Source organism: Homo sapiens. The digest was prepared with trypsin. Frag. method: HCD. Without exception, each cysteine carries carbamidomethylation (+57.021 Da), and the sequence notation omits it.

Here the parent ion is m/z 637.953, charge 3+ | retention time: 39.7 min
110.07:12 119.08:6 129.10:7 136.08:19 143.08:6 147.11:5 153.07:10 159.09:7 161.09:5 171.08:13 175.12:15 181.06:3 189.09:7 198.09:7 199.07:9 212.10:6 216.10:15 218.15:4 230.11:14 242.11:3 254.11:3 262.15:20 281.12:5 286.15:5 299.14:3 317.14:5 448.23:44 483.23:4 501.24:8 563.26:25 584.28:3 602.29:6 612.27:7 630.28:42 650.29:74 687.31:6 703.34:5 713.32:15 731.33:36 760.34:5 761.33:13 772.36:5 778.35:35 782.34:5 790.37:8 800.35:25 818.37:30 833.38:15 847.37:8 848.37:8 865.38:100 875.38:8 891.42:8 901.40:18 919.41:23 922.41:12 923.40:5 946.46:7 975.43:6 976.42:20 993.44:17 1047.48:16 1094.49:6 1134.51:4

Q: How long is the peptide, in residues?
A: Length: 16 residues.

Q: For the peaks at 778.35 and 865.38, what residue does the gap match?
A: The peaks are 87.03 apart, matching serine (S) with residue mass 87.03.

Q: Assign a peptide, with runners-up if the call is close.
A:
  ERQSETSTQSQSDWSR (prob. 99%)

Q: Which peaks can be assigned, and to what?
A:
865.38  y7
650.29  y5
448.23  y3
630.28  b5
731.33  b6
778.35  y6
818.37  b7
800.35  b7-H2O
563.26  y4
919.41  b8
976.42  y8-NH3
262.15  y2
901.40  b8-H2O
993.44  y8
1047.48  b9
175.12  y1
713.32  b6-H2O
216.10  int(QS)
230.11  int(TQ)
761.33  y6-NH3
171.08  int(TS-H2O)
847.37  y7-H2O
790.37  a7
891.42  a8
501.24  b4
159.09  imm. W
198.09  int(QS-H2O)
189.09  int(TS)
612.27  b5-H2O
212.10  int(TQ-H2O)
975.43  y8-H2O
1094.49  y9
602.29  a5
286.15  b2
760.34  y6-H2O
317.14  int(STQ)
161.09  int(TS-CO)
703.34  a6
483.23  b4-H2O
1134.51  b10
299.14  int(STQ-H2O)

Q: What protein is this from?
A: Secretion-regulating guanine nucleotide exchange factor (SERGEF, Q9UGK8), residues 439 to 454.

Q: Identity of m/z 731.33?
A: m/z 731.33 is due to b6, that is, the first 6 residues (ERQSET), charge 1+.

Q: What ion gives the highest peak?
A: m/z 865.38 is due to y7, that is, the last 7 residues (SQSDWSR), charge 1+.